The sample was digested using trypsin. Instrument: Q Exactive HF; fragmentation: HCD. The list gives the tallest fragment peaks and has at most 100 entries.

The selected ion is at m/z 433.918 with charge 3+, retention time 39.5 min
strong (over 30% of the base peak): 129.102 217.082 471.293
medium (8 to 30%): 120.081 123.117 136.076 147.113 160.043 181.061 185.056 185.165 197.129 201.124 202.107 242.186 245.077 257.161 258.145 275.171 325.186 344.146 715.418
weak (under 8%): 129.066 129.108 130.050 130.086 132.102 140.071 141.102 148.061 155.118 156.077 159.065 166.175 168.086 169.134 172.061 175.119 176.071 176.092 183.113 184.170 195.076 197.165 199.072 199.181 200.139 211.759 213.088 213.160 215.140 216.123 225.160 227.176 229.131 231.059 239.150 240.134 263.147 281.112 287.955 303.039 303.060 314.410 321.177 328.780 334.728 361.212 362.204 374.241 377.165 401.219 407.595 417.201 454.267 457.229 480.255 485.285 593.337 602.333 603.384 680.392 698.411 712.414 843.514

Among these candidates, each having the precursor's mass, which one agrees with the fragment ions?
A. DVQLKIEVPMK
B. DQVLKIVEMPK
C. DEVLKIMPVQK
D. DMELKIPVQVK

C - DEVLKIMPVQK.

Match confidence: very high, 99%
Interpreted peaks: 129.102 (y1-18); 130.086 (y1-17); 147.113 (y1); 217.082 (a2); 245.077 (b2); 257.161 (y2-18); 258.145 (y2-17); 275.171 (y2); 325.186 (internal PVQ); 344.146 (b3); 374.241 (y3); 454.267 (y4-17); 457.229 (b4); 471.293 (y4); 602.333 (y5); 680.392 (b6-18); 698.411 (b6); 715.418 (y6); 843.514 (y7)